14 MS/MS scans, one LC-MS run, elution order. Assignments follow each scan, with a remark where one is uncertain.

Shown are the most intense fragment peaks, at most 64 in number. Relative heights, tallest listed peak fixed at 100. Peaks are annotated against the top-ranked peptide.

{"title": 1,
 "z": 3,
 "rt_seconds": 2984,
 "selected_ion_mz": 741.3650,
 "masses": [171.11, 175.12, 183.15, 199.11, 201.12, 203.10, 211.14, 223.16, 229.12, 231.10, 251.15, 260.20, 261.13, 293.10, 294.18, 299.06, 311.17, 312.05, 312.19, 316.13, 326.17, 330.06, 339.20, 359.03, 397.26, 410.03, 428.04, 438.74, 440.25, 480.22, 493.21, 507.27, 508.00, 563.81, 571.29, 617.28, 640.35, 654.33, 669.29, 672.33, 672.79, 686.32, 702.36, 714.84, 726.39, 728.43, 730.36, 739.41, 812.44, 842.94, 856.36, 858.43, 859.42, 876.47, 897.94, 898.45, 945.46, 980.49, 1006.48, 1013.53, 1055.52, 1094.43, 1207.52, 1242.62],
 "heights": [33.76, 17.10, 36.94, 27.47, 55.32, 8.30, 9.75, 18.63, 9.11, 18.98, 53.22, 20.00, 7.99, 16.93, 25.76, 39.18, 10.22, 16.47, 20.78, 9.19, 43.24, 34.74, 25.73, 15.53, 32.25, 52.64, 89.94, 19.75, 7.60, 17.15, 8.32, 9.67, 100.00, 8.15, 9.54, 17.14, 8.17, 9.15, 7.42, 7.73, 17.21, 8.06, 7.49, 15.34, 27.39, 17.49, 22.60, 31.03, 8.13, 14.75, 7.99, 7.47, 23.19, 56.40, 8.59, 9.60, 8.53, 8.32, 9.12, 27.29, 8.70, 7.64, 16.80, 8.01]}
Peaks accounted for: 260.20 y2 +LK, 397.26 y3 +H, 739.41 y6 +VQD, 876.47 y7 +H, 438.74 y7++, 1013.53 y8 +H, 507.27 y8++, 563.81 y9++ +I, 726.39 y12++ +PLD, 199.11 b2 +TP, 312.19 b3 +L, 440.25 b4 +Q, 294.18 b3-H2O, 672.33 b6-H3PO4, 171.11 a2, 326.17 internal PLD, 339.20 internal PLQ, 480.22 internal HVQD
Putative peptide: TPLQS(ph)YPLDIHHVQDHLK picked at isotope +1, probability 0.85; alternatively TPLQSY(ph)PLDIHHVQDHLK picked at isotope +1, probability 0.10
Molecular formula: C97H150N27O31P

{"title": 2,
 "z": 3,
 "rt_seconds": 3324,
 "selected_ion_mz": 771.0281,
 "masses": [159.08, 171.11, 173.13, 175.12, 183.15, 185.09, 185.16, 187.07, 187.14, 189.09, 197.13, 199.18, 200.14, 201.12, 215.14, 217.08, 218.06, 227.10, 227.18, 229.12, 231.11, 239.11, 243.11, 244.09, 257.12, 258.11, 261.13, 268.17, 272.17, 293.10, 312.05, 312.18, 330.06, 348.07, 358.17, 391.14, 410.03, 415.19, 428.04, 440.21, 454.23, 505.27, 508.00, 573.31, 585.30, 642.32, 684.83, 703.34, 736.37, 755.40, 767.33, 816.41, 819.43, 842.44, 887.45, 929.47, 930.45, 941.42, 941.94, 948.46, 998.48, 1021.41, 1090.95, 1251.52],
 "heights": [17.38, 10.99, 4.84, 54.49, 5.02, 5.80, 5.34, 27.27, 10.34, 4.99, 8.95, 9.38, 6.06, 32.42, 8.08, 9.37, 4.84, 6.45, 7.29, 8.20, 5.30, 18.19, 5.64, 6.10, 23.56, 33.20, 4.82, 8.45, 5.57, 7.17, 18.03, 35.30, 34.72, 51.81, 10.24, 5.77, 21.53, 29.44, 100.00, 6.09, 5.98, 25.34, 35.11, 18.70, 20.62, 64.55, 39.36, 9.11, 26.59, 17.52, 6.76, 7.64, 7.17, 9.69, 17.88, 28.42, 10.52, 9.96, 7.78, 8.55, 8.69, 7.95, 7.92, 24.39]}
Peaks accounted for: 257.12 y2 +TH, 358.17 y3 +T, 415.19 y4 +G, 585.30 y6 +GL, 642.32 y7 +G, 755.40 y8 +I, 842.44 y9 +S, 929.47 y10 +S, 215.14 b2 +LT, 1021.41 b10, 239.11 y2-H2O, 197.13 b2-H2O, 268.17 b3-H2O, 454.23 b5-H2O, 1251.52 b12-H2O, 187.14 a2, 243.11 internal QGG, 258.11 internal AGE
Putative peptide: LTAGEM(ox)QGGC(cam)FTISSIGGLGTTH, probability 0.90
Molecular formula: C96H155N27O35S2 | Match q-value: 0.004

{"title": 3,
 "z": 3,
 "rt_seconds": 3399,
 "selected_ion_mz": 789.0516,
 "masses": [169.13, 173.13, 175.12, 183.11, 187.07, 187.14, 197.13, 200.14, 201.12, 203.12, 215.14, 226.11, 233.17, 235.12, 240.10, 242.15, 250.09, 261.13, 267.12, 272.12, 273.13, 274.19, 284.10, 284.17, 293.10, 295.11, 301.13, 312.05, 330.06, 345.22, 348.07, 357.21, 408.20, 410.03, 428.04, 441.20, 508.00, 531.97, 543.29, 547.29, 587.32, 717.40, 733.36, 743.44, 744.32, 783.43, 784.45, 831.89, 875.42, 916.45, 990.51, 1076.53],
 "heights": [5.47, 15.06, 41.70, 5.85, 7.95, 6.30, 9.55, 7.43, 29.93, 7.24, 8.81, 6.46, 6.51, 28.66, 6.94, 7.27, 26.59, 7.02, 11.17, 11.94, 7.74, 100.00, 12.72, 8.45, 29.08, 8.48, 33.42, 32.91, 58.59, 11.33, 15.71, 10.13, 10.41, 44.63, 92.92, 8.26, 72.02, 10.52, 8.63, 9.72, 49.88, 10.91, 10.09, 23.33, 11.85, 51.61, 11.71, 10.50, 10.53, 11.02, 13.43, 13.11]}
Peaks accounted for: 175.12 y1 +R, 733.36 y7, 1076.53 y10 +LTE, 301.13 b2 +YH, 744.32 b7, 441.20 b8++ +H, 273.13 a2
Putative peptide: YHGLSADHIEYLTEEGVAAMR picked at isotope +3, probability 0.75

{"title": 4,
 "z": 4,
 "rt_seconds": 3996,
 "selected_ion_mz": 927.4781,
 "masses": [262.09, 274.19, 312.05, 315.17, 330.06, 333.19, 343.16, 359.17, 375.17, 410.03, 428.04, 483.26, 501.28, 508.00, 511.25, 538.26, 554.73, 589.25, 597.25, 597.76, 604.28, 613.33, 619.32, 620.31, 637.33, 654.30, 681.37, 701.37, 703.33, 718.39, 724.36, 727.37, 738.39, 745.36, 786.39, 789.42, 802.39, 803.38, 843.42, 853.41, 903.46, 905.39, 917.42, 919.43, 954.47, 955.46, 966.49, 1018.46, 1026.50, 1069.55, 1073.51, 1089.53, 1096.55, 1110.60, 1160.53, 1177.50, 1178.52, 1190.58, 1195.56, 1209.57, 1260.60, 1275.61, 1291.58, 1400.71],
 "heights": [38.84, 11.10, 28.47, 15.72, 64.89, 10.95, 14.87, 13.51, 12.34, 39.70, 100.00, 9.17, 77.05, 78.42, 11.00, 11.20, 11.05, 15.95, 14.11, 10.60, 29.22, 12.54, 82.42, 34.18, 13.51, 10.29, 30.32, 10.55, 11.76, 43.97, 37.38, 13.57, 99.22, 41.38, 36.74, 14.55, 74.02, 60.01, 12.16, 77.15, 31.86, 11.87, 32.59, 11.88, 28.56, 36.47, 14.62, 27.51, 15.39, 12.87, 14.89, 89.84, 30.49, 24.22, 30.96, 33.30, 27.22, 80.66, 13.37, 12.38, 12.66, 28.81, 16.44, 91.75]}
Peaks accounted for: 333.19 y3 +SAR, 619.32 y6 +SQA, 718.39 y7 +V, 789.42 y8 +A, 903.46 y9 +N, 1089.53 y11 +GE, 1190.58 y12 +T, 1400.71 y14 +PI, 343.16 b3 +NN(deam)I, 511.25 b5 +PA, 1069.55 b10, 701.37 y7-NH3, 315.17 a3, 483.26 a5
Putative peptide: NN(deam)IPAPYALNVGQVLQVGNASGQPITGENAVSQASAR, probability 0.65; alternatively N(deam)NIPAPYALNVGQVLQVGNASGQPITGENAVSQASAR, probability 0.20

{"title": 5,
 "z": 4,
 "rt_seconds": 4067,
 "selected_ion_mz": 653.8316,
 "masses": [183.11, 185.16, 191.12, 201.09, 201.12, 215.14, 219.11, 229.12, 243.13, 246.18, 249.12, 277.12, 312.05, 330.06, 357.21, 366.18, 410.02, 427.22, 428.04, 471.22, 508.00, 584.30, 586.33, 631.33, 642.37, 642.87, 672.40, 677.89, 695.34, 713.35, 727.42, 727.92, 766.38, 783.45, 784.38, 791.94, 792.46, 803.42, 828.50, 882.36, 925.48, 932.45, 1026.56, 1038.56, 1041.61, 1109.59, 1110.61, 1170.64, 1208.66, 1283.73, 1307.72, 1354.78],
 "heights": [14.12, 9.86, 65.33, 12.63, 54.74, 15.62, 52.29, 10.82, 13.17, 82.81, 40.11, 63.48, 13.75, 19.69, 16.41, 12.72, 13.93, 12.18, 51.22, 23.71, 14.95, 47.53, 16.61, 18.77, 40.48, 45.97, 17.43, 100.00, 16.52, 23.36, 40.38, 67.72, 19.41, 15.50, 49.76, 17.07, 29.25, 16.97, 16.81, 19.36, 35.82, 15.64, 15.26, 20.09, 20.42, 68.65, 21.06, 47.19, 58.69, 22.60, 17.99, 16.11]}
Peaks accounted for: 246.18 y2 +VK, 672.40 y6, 828.50 y7 +R, 1041.61 y9 +NV, 1170.64 y10 +E, 1283.73 y11 +L, 642.37 y11++, 1354.78 y12 +A, 677.89 y12++, 727.42 y13++ +V, 791.94 y14++ +E, 882.36 b8, 713.35 b19+++, 357.21 y3-H2O, 471.22 b5-H3PO4, 584.30 b6-H3PO4, 784.38 b8-H3PO4, 427.22 internal PTVE, 642.87 y11++ isotope, 727.92 y13++ isotope
Putative peptide: SGKS(ph)ELEAFEVALENVRPTVEVK picked at isotope +1, probability 0.70; alternatively S(ph)GKSELEAFEVALENVRPTVEVK picked at isotope +1, probability 0.25

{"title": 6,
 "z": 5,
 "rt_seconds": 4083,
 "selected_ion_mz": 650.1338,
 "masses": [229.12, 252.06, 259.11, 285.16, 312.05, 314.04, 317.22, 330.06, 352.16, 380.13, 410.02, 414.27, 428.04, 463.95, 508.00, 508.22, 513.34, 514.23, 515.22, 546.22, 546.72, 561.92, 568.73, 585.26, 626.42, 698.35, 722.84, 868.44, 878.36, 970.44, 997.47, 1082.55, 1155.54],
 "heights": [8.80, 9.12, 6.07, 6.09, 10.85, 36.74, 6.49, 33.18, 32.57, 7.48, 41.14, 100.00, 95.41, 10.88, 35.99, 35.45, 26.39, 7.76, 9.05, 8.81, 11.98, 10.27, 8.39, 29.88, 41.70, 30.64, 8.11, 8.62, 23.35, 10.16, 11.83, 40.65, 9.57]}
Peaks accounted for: 317.22 y3 +IGK, 414.27 y4 +P, 513.34 y5 +V, 626.42 y6 +I, 352.16 b3 +DVH, 515.22 b4 +Y, 878.36 b7 +YAE, 508.22 b8++ +H, 1082.55 parent+++
Putative peptide: DVHYYAEHITVDIGHADGWLNNVIVPIGK picked at isotope +1, probability 0.80

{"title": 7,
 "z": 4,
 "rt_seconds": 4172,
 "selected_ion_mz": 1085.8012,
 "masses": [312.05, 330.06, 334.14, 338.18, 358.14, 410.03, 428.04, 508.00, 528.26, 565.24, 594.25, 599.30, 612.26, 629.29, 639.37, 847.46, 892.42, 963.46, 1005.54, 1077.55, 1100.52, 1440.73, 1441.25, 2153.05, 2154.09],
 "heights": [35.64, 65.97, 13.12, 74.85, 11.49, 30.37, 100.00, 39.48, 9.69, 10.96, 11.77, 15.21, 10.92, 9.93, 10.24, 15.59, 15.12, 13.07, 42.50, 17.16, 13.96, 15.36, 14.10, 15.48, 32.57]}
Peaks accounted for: 338.18 y2 +YR, 892.42 y6, 963.46 y7 +A, 1100.52 y8 +H, 2153.05 y17, 358.14 b4, 629.29 b7 +SLA, 612.26 b7-NH3, 528.26 internal PLTTD, 599.30 internal PLTTDA
Putative peptide: NADGSLAIVSTSNAGTPLTTDAKPLLTVDVWEHAYYIDYR picked at isotope +2, probability 0.55

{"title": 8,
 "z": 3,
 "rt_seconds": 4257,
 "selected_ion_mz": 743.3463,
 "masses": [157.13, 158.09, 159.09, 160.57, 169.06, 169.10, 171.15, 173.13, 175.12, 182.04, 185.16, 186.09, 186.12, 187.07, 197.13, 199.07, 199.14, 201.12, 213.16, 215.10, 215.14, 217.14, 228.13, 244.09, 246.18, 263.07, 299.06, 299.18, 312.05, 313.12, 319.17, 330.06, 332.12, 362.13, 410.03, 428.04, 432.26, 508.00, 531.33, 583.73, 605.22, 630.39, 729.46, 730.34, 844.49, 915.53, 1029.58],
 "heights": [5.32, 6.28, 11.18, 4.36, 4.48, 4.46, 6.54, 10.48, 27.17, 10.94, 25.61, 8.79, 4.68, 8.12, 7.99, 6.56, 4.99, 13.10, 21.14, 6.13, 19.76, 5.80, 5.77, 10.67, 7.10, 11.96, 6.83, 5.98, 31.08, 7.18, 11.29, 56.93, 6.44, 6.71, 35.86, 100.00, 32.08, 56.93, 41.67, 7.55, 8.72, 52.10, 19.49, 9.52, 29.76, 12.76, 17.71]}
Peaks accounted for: 175.12 y1 +R, 319.17 y3 +GS, 432.26 y4 +I, 531.33 y5 +V, 630.39 y6 +V, 729.46 y7 +V, 844.49 y8 +D, 915.53 y9 +A, 1029.58 y10 +N, 263.07 b2 +DM(ox), 362.13 b3 +V, 605.22 b5 +NE, 158.09 y1-NH3, 199.07 b2-CH4SO
Putative peptide: DM(ox)VNELAS(ph)EINADVVVIGSR picked at isotope +1, probability 0.85; alternatively DM(ox)VN(deam)ELAS(ph)EINADVVVIGSR, probability 0.05
Molecular formula: C89H152N25O37PS

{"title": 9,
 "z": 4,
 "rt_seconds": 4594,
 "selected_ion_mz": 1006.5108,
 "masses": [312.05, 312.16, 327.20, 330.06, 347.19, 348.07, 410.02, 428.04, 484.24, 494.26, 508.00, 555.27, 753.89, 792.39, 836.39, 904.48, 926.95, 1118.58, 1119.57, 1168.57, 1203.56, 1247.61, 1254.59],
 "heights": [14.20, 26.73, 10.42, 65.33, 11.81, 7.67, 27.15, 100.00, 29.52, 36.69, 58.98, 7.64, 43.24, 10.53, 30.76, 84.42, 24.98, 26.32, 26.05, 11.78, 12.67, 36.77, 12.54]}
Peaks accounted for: 347.19 y3 +AEK, 494.26 y4 +F, 904.48 y8, 1118.58 y10 +DV, 1247.61 y11 +E, 926.95 b17++, 1168.57 b22++, 484.24 b5-H3PO4, 1119.57 b22-H3PO4++, 312.16 internal DVP, 327.20 internal IVN
Putative peptide: SLVS(ph)DDKKDTGTIEIVAPLSGEIVNIEDVPDVVFAEK picked at isotope +1, probability 0.25; alternatively S(ph)LVSDDKKDTGTIEIVAPLSGEIVNIEDVPDVVFAEK picked at isotope +1, probability 0.15; alternatively SLVSDDKKDTGT(ph)IEIVAPLSGEIVNIEDVPDVVFAEK picked at isotope +1, probability 0.05; alternatively SLVSDDKKDT(ph)GTIEIVAPLSGEIVNIEDVPDVVFAEK picked at isotope +1, probability 0.05

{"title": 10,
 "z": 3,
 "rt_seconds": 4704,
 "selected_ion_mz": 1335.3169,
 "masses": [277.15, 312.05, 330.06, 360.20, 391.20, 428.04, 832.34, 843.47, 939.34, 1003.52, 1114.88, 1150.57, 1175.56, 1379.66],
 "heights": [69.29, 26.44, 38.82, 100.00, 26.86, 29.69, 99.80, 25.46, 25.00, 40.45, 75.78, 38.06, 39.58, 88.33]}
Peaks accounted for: 360.20 y3 +QGR, 1003.52 y10, 1175.56 y12 +GD, 277.15 b2 +LY, 1379.66 b13
Putative peptide: LYVWTPPGYSGTGDPLPVLYFYHGFGDSGLSAIDQGR picked at isotope +1, probability 0.60

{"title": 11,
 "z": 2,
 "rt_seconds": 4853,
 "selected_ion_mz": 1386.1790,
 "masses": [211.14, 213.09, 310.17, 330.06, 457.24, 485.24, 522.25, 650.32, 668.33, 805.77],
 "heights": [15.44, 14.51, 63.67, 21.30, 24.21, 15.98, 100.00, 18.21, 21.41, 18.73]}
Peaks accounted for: 310.17 y2 +YK, 522.25 y4 +PD, 650.32 y5 +Q, 668.33 b7-NH3, 213.09 internal PD
Putative peptide: ASNIGEIAAAGADMFVAGSAIFGQPDYK, probability 0.60

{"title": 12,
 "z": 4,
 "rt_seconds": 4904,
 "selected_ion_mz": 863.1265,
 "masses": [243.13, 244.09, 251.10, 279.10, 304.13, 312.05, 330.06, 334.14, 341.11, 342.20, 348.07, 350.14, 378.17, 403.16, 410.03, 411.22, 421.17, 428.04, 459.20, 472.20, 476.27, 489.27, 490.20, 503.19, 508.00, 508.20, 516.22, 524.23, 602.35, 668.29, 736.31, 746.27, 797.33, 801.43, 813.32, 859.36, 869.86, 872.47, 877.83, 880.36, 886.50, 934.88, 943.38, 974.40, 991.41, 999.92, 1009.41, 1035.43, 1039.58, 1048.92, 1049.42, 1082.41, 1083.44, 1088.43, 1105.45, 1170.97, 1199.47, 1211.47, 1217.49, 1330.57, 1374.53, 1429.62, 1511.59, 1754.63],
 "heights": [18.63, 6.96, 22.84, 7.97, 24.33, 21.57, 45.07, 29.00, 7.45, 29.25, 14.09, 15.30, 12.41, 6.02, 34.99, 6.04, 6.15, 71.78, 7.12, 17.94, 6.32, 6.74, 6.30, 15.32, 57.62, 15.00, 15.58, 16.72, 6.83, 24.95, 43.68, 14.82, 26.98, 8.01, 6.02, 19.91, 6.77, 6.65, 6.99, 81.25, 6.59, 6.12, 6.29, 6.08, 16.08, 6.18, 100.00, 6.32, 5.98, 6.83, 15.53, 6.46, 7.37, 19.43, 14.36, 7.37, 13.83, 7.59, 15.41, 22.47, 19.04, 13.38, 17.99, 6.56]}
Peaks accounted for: 797.33 y4, 1009.41 y6 +PD, 1211.47 y8 +SD, 1374.53 y9 +Y, 1511.59 y10 +H, 877.83 y13++ +GGE, 1048.92 y16++ +NDL, 342.20 b3 +DLI, 991.41 y6-H2O, 411.22 b4-H2O, 244.09 internal GGE, 334.14 internal FAD, 350.14 internal ADY, 378.17 internal DYV, 421.17 internal SFAD, 503.19 internal HYSD, 1049.42 y16++ isotope
Putative peptide: DLISSFADYVLENDLGGEHYSDPDLTC(gsh)R, probability 0.35

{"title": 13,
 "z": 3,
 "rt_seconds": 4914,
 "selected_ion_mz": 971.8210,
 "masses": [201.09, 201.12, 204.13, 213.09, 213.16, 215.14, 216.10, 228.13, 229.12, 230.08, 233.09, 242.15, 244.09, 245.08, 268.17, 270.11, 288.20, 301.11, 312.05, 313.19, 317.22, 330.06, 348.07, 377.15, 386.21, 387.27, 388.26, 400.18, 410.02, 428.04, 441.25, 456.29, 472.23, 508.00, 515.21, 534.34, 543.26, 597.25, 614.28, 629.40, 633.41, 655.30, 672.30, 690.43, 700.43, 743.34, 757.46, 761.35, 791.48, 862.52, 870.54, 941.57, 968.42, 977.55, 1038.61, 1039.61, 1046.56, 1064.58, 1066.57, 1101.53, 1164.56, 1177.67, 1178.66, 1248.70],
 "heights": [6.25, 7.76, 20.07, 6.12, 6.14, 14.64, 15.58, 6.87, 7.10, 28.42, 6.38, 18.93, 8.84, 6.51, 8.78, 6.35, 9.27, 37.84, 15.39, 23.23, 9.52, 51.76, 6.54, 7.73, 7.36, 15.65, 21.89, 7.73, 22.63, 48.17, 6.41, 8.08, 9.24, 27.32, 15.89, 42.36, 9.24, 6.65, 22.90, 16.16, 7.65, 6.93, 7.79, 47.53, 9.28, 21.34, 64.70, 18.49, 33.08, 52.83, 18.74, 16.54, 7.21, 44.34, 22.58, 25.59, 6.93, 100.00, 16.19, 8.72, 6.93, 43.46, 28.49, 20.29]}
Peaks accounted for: 288.20 y2 +IR, 387.27 y3 +V, 534.34 y4 +F, 633.41 y5 +V, 690.43 y6 +G, 791.48 y7 +T, 862.52 y8 +A, 977.55 y9 +D, 1064.58 y10 +S, 1177.67 y11 +L, 1248.70 y12 +A, 377.15 b4, 761.35 b8, 1046.56 y10-H2O, 472.23 b5-H2O, 543.26 b6-H2O, 672.30 b7-H2O, 743.34 b8-H2O, 242.15 internal AIG, 313.19 internal QAL
Putative peptide: SGMTLAEAIGNAEGM(ox)SQALSDATGVFVIR picked at isotope +1, probability 0.80; alternatively SGMTLAEAIGN(deam)AEGM(ox)SQALSDATGVFVIR, probability 0.05

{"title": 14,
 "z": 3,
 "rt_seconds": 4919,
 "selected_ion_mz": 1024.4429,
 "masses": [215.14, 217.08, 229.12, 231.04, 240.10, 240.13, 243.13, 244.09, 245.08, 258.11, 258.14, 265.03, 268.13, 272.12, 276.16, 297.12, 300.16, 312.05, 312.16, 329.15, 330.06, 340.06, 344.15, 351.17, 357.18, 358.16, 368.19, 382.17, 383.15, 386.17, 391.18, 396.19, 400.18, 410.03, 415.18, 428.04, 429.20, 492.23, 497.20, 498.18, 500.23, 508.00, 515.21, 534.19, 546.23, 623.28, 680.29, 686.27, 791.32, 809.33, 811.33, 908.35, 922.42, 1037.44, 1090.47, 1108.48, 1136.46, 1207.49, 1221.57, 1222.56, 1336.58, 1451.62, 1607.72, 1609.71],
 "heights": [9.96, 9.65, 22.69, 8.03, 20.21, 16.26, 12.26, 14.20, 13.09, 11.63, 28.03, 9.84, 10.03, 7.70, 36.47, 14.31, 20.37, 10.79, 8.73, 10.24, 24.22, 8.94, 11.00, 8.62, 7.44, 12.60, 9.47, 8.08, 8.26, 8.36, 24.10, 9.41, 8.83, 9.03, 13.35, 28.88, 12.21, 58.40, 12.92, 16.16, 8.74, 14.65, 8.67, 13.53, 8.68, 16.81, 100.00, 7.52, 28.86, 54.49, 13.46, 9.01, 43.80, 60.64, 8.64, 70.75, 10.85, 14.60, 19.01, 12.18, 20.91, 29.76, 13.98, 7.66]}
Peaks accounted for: 276.16 y2 +EK, 391.18 y3 +D, 492.23 y4 +T, 623.28 y5 +M, 680.29 y6 +G, 809.33 y7 +E, 922.42 y8 +I, 1037.44 y9 +D, 1108.48 y10 +A, 1221.57 y11 +L, 1451.62 y13 +DD, 1607.72 y15 +GV, 908.35 b6, 1136.46 b8 +DL, 1207.49 b9 +A, 258.14 y2-H2O, 791.32 y7-H2O, 1090.47 y10-H2O, 546.23 y10-NH3++, 215.14 internal TL, 217.08 internal TD, 229.12 internal DL, 240.10 internal EQ-H2O, 243.13 internal LE, 245.08 internal ED, 258.11 internal EQ, 272.12 internal GVD, 300.16 internal DLA, 329.15 internal AEQ, 344.15 internal DDL, 358.16 internal LED, 386.17 internal AEQG, 400.18 internal QGVD, 415.18 internal DDLA, 429.20 internal EDLA
Putative peptide: GVC(gsh)TLEDLAEQGVDDLADIEGMTDEK, probability 0.85
Molecular formula: C123H199N31O54S3 | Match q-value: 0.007

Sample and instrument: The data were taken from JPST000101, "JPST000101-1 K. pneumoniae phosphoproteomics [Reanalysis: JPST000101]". The sample comes from Klebsiella pneumoniae. Conditions of this sample: extract: phosphopeptide enrichment. Digested with trypsin. Analysis was carried out on TripleTOF 5600.